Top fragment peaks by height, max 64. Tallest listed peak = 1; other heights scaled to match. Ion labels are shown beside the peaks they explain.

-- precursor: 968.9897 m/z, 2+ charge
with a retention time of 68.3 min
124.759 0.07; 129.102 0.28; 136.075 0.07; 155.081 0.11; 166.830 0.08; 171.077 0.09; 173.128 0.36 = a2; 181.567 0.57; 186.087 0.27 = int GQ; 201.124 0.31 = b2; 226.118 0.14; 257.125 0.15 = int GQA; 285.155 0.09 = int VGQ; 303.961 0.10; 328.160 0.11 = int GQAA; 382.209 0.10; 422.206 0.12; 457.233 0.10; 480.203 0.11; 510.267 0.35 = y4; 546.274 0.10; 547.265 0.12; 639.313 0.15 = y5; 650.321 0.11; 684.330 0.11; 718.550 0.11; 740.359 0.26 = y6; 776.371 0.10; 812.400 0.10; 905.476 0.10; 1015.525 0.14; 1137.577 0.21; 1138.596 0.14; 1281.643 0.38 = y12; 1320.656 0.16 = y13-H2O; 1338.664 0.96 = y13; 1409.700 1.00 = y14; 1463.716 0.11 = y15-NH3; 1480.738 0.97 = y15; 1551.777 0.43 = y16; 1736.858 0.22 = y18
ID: TVGQAAAGGSGNLLTERSTF
Estimated confidence: 99%
Calculated mass: 1935.9650 Da
Precursor mass error: -0.1 ppm
Intensity explained: 66%
Bond coverage: 9 of 19
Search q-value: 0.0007
Taxon: Homo sapiens

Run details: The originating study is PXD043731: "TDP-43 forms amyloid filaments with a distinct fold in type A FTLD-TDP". Species of origin: Homo sapiens. The proteins underwent chymotrypsin digestion. MS/MS on Orbitrap Eclipse, fragmentation by HCD.